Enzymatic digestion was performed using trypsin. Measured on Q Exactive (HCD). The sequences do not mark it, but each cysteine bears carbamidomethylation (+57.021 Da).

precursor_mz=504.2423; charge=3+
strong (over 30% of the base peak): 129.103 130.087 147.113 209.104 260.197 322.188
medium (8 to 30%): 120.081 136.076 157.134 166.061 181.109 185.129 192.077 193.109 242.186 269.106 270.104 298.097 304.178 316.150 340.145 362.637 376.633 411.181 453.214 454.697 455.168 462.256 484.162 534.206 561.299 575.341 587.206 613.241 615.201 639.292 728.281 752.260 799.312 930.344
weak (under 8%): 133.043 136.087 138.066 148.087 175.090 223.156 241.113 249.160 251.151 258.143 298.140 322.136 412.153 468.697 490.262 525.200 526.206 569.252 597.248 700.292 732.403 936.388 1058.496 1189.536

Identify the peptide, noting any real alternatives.
IAHMADCHISDIK
Certainty: 0.99

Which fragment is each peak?
ion	m/z
y1-H2O	129.103
y1-NH3	130.087
C(cam) immonium	133.043
y1	147.113
a2	157.134
internal AH-CO	181.109
b2	185.129
internal AH	209.104
internal HI-CO	223.156
internal HM-CO	241.113
y2-H2O	242.186
internal HI	251.151
y2	260.197
internal HM	269.106
internal CH-CO	270.104
internal CH	298.097
internal ISD-H2O	298.140
b3-H2O	304.178
internal ISD	316.150
b3	322.188
internal AHM	340.145
internal CHI	411.181
internal HISD	453.214
y4	462.256
b8 2+	468.697
internal ADCH	484.162
internal DCHI	526.206
y5	575.341
b6	639.292
b8	936.388
y9	1058.496
y10	1189.536